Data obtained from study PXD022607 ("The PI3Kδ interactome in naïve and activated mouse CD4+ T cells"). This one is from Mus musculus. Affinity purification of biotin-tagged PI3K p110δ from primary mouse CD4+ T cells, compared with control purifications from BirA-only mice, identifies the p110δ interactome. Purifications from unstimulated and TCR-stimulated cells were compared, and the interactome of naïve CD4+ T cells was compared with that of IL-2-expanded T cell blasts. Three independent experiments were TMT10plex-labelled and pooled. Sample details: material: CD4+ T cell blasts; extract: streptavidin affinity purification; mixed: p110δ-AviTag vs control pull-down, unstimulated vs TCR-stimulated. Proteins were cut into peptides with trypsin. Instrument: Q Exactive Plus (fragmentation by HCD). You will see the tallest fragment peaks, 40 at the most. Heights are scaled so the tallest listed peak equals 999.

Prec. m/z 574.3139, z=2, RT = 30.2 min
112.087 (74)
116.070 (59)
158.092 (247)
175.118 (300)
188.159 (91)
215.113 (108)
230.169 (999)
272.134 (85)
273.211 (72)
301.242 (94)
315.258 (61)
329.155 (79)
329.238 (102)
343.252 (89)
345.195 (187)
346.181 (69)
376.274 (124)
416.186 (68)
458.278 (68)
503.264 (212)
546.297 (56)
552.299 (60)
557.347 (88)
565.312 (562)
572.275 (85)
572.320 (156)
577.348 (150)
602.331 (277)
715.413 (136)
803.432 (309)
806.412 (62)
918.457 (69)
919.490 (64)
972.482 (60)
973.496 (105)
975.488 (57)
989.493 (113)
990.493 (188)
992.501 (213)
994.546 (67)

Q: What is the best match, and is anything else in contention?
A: [TMT6plex]-DGTVLSGGGR (prob. 99%)

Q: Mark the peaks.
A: 175.118 (y1), 346.181 (y4), 546.297 (y6), 803.432 (y9), 345.195 (b1), 503.264 (b3), 602.331 (b4), 715.413 (b5), 158.092 (y1-17), 215.113 (y2-17), 272.134 (y3-17), 329.155 (y4-17), 416.186 (y5-17), 565.312 (p-18^2), 112.087 (R-17 immonium), 230.169 (intact tag)

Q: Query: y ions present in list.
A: y1, y4, y6 and y9.